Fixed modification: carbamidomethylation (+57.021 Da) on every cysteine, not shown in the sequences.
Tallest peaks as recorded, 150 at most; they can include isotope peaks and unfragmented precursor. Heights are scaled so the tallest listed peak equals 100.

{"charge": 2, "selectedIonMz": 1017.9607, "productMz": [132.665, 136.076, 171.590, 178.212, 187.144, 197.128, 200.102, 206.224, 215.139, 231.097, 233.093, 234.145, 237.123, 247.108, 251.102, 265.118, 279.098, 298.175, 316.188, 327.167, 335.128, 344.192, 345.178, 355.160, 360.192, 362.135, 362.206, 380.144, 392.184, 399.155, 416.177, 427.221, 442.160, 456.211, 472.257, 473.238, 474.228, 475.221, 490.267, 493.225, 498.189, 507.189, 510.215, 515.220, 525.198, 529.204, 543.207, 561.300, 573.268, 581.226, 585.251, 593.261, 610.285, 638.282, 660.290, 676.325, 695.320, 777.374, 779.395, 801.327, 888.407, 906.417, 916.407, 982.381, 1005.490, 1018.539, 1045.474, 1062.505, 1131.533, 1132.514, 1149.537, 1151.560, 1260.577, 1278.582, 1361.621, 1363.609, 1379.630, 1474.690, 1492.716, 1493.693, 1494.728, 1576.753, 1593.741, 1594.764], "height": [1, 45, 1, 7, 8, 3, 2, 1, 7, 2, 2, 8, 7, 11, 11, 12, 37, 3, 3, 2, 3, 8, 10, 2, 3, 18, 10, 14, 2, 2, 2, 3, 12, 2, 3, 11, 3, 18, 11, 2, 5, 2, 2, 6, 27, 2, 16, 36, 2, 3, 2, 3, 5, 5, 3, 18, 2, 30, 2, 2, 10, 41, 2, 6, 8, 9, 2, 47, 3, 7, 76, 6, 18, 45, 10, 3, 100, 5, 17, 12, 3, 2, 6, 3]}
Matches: {"YDYTLTESGVETDAQQSK": 0.99}
PTMs: none; Formula: C86H131N21O36; Precursor error: +0.1 ppm; Explained intensity: 85%; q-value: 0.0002; Order not shown by the fragments: Y1-D2, S17-K18
Interpreted peaks: 136.076 is Y immonium, 187.144 is int. TL-CO, 197.128 is int. TL-H2O, 200.102 is int. AQ, 215.139 is int. TL, 231.097 is int. TE, 234.145 is y2+, 237.123 is int. YT-CO, 247.108 is int. YT-H2O, 251.102 is a2+, 265.118 is int. YT, 279.098 is b2+, 298.175 is int. TLT-H2O, 316.188 is int. TLT, 344.192 is y3-H2O+, 345.178 is y3-NH3+, 362.135 is int. DYT-H2O, 362.206 is y3+, 380.144 is int. DYT, 416.177 is int. TDAQ, 442.160 is b3+, 472.257 is y4-H2O+, 473.238 is y4-NH3+, 490.267 is y4+, 525.198 is b4-H2O+, 543.207 is b4+, 561.300 is y5+, 638.282 is b5-H2O+, 676.325 is y6+, 777.374 is y7+, 888.407 is y8-H2O+, 906.417 is y8+, 1005.490 is y9+, 1045.474 is y10-NH3+, 1062.505 is y10+, 1131.533 is y11-H2O+, 1132.514 is y11-NH3+, 1149.537 is y11+, 1260.577 is y12-H2O+, 1278.582 is y12+, 1361.621 is y13-H2O+, 1379.630 is y13+, 1474.690 is y14-H2O+, 1492.716 is y14+, 1576.753 is y15-NH3+, 1593.741 is y15+

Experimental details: Organisms in this study: Spodoptera frugiperda and Trichoplusia ni. Recorded for this sample: strain: High Five; material: cells; extract: tryptic peptides, high pH reversed-phase prefractionated; method: MaxQuant Andromeda peak list, HCD FTMS. Proteolysis was carried out with trypsin. Where isotope peaks gave a fragment's charge, it was converted to its singly charged m/z.